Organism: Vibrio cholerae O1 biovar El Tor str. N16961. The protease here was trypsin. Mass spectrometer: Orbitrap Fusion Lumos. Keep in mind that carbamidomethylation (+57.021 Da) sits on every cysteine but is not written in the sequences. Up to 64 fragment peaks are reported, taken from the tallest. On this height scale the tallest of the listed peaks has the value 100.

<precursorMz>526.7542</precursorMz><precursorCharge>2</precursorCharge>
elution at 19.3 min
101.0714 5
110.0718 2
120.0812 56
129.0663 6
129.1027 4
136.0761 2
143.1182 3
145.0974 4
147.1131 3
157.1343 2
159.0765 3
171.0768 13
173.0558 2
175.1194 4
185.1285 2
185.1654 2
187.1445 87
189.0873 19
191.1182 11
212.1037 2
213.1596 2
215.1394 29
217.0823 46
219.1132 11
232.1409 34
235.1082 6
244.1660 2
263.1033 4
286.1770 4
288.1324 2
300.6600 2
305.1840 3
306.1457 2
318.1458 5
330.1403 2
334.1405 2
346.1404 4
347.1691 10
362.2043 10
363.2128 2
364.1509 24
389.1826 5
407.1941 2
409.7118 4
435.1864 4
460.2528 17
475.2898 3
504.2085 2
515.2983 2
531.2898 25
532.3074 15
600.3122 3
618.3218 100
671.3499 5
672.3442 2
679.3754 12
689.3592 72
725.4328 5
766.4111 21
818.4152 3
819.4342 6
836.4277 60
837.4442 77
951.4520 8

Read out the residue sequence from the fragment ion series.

At charge 2+, a precursor m/z of 526.7542 gives a neutral mass of 1051.494 Da.

From a start of water plus a proton (19.018), the y ions read from the C-terminal end:
y1 175.1194: +156.1016 = R
y2 232.1409: +57.0215 = G
y3 347.1691: +115.0282 = D
y4 460.2528: +113.0837 = L/I
y5 531.2898: +71.0370 = A
y6 618.3218: +87.0320 = S
y7 689.3592: +71.0374 = A
y8 836.4277: +147.0685 = F
y9 951.4520: +115.0243 = D
Remaining mass between the last y ion and MH+: 101.05 = T

From the N-terminus, the b series, with one proton (1.007) as its origin:
b2 217.0823: +216.0750 = a gap that fits D + T, or E + S (order open)
b3 364.1509: +147.0686 = F
b4 435.1864: +71.0355 = A

For the matched peptide, TDFASALDGR, the calculated mass is 1051.493 Da. The ladders do not distinguish L from I.

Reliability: almost certain
Annotated peaks: 120.08 [F immonium], 157.13 [internal-AL-CO], 159.08 [internal-AS], 173.06 [internal-DG], 175.12 [y1], 185.13 [internal-AL], 189.09 [a2], 191.12 [internal-FA-CO], 217.08 [b2], 219.11 [internal-FA], 232.14 [y2], 235.11 [internal-DF-CO], 263.10 [internal-DF], 288.13 [internal-FAS-H2O], 300.66 [y6-H2O(2+)], 306.15 [internal-FAS], 330.14 [y3-NH3], 334.14 [internal-DFA], 346.14 [b3-H2O], 347.17 [y3], 364.15 [b3], 407.19 [a4], 409.71 [y8-H2O(2+)], 435.19 [b4], 460.25 [y4], 504.21 [b5-H2O], 531.29 [y5], 600.31 [y6-H2O], 618.32 [y6], 671.35 [y7-H2O], 689.36 [y7], 818.42 [y8-H2O], 836.43 [y8], 951.45 [y9]
Further peaks fit a co-eluting peptide: TLASFGIGSAK, charge 2, m/z 526.29; its peaks: 147.11 [y1], 215.14 [b2], 286.18 [b3], 305.18 [y3], 362.20 [y4], 475.29 [y5], 532.31 [y6], 679.38 [y7], 766.41 [y8], 837.44 [y9]